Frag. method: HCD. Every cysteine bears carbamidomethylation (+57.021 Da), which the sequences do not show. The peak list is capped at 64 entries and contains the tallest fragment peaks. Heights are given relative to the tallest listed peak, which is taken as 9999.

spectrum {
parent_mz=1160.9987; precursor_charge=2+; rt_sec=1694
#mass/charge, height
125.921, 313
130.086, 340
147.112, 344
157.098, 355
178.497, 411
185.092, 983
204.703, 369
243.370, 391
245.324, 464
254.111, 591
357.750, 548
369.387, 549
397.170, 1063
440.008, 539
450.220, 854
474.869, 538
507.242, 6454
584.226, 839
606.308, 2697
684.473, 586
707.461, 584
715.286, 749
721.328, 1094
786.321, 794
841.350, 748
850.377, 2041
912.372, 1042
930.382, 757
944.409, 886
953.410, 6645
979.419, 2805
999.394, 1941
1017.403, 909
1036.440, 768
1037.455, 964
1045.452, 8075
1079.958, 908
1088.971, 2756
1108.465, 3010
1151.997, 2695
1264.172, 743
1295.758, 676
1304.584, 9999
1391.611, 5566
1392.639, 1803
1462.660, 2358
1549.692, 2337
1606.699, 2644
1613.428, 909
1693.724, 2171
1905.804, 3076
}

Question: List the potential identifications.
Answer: SGSPSPDSGSASPVEEEDVGSSEK
ID confidence: 0.99
Competing matches: none found

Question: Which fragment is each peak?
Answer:
y1	147.112
y4	450.220
y5	507.242
y6	606.308
y7	721.328
y8	850.377
y9	979.419
y10	1108.465
y12	1304.584
y13	1391.611
y14	1462.660
y15	1549.692
y16	1606.699
y17	1693.724
y19	1905.804
y19++	953.410
y21++	1045.452
y22++	1088.971
b8	715.286
b11	930.382
b12	1017.403
y1-NH3	130.086
y19-H2O++	944.409
y21-H2O++	1036.440
y22-H2O++	1079.958
b11-H2O	912.372
b12-H2O	999.394
precursor-H2O++	1151.997
internal-VG	157.098
internal-SP	185.092
internal-PSPD	397.170

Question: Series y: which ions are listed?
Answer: y1, y4, y5, y6, y7, y8, y9, y10, y12, y13, y14, y15, y16, y17, y19, y21 and y22.

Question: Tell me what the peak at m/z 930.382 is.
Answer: Ion b11 is the peak at m/z 930.382: the first 11 residues (SGSPSPDSGSA), charge 1+.

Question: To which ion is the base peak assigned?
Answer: Ion y12 is the peak at m/z 1304.584: the last 12 residues (PVEEEDVGSSEK), charge 1+.

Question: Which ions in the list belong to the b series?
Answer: b8, b11 and b12.